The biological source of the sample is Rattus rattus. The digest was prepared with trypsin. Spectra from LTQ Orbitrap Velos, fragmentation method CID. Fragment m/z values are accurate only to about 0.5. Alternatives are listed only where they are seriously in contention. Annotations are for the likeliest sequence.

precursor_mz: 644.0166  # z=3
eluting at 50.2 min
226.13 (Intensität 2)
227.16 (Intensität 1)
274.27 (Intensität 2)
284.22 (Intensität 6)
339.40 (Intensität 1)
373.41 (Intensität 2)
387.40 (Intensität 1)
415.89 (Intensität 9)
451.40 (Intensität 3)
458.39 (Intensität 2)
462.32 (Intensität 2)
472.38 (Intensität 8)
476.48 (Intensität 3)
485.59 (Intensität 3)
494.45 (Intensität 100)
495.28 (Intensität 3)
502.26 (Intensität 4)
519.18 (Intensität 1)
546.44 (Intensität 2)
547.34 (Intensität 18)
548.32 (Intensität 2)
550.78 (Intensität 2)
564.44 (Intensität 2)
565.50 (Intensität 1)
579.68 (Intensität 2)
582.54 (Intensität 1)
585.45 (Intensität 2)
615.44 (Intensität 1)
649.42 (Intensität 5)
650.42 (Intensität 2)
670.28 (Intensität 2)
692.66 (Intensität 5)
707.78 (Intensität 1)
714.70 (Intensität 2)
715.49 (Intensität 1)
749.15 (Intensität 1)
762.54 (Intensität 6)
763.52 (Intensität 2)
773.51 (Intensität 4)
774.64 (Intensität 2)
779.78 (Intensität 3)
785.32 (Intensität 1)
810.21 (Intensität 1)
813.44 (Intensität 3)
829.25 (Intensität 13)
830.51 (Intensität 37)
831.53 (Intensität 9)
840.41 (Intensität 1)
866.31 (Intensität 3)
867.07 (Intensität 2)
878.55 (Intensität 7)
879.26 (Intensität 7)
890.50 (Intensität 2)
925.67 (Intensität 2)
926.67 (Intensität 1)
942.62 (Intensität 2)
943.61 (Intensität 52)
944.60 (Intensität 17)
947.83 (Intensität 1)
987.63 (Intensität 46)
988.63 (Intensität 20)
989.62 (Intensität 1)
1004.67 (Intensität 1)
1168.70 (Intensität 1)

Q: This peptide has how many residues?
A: It contains 15 residues.

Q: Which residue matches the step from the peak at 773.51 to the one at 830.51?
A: For a gap of 57.00, the match is glycine (G), with residue mass 57.02.

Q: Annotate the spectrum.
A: y8++ at 494.45 | b7 at 943.61 | y8 at 987.63 | b6 at 830.51 | y8 isotope at 988.63 | b3 at 547.34 | b7 isotope at 944.60 | b13++ at 829.25 | b6 isotope at 831.53 | b6++ at 415.89 | b7++ at 472.38 | b14++ at 878.55 | y6 at 762.54 | y12++ at 692.66 | y5 at 649.42 | y4 at 502.26 | b5 at 773.51 | b2 at 476.48 | b6-NH3 at 813.44 | y7 at 890.50 | y10++ at 579.68 | y2 at 274.27 | b3 isotope at 548.32 | b2-H2O at 458.39 | y6 isotope at 763.52 | b5 isotope at 774.64 | y5 isotope at 650.42 | b9 at 1168.70

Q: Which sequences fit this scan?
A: {"[+304.2054]-GNAPEGLPQLM[+15.9949]EVVR": "99%"}

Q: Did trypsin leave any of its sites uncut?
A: The peptide contains none.

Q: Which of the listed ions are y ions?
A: y2, y4, y5, y6, y7, y8, y10 and y12.

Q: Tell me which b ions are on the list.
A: b2, b3, b5, b6, b7, b9, b13 and b14.